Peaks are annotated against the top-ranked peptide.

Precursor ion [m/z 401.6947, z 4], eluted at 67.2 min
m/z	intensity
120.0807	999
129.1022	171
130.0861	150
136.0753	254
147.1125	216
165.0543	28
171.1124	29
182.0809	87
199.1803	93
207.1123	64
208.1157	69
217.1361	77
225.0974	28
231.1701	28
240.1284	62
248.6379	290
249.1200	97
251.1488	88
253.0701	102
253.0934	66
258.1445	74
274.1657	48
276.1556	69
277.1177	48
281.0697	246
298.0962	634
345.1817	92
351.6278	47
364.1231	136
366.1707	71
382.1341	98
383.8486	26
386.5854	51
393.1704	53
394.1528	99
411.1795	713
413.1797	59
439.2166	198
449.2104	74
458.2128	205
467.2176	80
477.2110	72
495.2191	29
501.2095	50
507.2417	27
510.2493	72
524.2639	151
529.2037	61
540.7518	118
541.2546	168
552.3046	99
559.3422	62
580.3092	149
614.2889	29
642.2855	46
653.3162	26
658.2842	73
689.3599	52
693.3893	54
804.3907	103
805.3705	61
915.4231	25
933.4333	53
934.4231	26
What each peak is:
- 147.1125: y1 +K
- 276.1556: y2 +E
- 439.2166: y3 +Y
- 552.3046: y4 +I
- 689.3599: y5 +H
- 345.1817: y5^2
- 804.3907: y6 +D
- 933.4333: y7 +E
- 467.2176: y7^2
- 540.7518: y8^2 +F
- 298.0962: b2 +C[Carbamidomethyl]H
- 411.1795: b3 +L
- 524.2639: b4 +I
- 129.1022: y1-18
- 130.0861: y1-17
- 258.1445: y2-18
- 915.4231: y7-18
- 393.1704: b3-18
- 653.3162: b5-18
- 225.0974: internal DH-28
- 251.1488: internal HL
- 253.0934: internal DH
- 277.1177: internal FE
- 364.1231: internal EDH-18
- 382.1341: internal EDH
- 495.2191: internal EDHI
- 529.2037: internal FEDH
- 120.0807: imm. F
- 136.0753: imm. Y
Likeliest peptide: C[Carbamidomethyl]HLIFEDHIYEK - 0.99
Modified residues: carbamidomethylation on C1 | Theoretical neutral mass: 1602.7501 Da | Matched intensity: 63% | Species: Homo sapiens | Residues the ladder does not order: C1-H2

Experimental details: The sample derives from Homo sapiens. Experimental condition: strain: K562; treatment: none (nuclear proteome); extract: nuclear extract, FASP digest; method: label-free, SAX fractionation; fraction: SAX pH 5. Fragmentation was done with HCD.